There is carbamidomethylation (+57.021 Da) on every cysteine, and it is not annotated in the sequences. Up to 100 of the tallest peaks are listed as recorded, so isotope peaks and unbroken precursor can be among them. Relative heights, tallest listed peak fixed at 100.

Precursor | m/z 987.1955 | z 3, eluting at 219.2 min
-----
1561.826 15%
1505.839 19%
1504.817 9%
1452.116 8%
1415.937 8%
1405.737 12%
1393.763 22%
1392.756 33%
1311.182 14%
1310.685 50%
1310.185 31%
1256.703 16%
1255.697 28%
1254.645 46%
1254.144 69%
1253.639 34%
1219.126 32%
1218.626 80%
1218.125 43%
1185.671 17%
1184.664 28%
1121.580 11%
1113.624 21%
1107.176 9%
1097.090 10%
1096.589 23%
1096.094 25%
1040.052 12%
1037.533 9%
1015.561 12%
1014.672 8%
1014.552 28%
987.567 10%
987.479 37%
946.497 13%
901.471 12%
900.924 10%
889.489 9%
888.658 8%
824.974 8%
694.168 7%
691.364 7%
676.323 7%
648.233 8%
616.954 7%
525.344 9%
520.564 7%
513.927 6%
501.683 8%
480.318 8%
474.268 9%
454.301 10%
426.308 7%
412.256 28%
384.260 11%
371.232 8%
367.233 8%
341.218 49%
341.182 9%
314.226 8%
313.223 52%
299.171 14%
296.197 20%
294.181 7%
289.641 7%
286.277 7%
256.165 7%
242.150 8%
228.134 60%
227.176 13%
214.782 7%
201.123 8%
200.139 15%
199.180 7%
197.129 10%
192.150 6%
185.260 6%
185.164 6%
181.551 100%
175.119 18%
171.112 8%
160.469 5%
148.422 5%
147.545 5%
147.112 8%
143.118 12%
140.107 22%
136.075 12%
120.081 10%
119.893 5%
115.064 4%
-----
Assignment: IGGILAN[Deamidated]ELSVDEAALHAAVIAINEAIDR
Match probability: 0.95
Formula: C129H215N35O44; Calculated mass: 2958.5662 Da; Error: -0.5 ppm; Explained intensity: 65%; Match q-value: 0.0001; From protein: Ras GTPase-activating-like protein IQGAP1 (IQGAP1, P46940); Organism: Homo sapiens; Observed mass: 2958.565 Da; Order not fixed by the main ion series: I1-G2, N7-E8, L9-V11, D12-A15, A22-E25, A26-D28
Assignments:
m/z 143.12: a2
m/z 171.11: b2
m/z 175.12: y1
m/z 200.14: a3
m/z 228.13: b3
m/z 242.15: int(AAV)
m/z 256.17: int(AAL)
m/z 299.17: int(AIN)
m/z 313.22: a4
m/z 314.23: a4 isotope
m/z 341.22: b4
m/z 412.26: int(IAIN)
m/z 426.31: a5
m/z 454.30: b5
m/z 474.27: y4
m/z 525.34: b6
m/z 901.47: y8
m/z 946.50: y18++
m/z 1014.55: y9
m/z 1015.56: y9 isotope
m/z 1096.09: y21++
m/z 1096.59: y21++ isotope
m/z 1097.09: y21++ 2nd isotope
m/z 1113.62: y10
m/z 1184.66: y11
m/z 1185.67: y11 isotope
m/z 1218.13: y23++
m/z 1218.63: y23++ isotope
m/z 1219.13: y23++ 2nd isotope
m/z 1253.64: y24++
m/z 1254.14: y24++ isotope
m/z 1254.65: y24++ 2nd isotope
m/z 1255.70: y12
m/z 1256.70: y12 isotope
m/z 1310.19: y25++
m/z 1310.69: y25++ isotope
m/z 1311.18: y25++ 2nd isotope
m/z 1392.76: y13
m/z 1393.76: y13 isotope
m/z 1505.84: y14

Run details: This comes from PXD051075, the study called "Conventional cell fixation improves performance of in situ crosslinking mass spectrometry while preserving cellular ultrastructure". The study covers Escherichia coli and Homo sapiens. Sample conditions: strain: A549; material: cells; treatment: 4% formaldehyde fixation; dose: 1 mM labeling reagent; time: 30 min labeling; medium: Ham's F-12K with 10% FBS. The proteins were cleaved with trypsin. Fragmentation by HCD; spectra measured on Orbitrap Eclipse.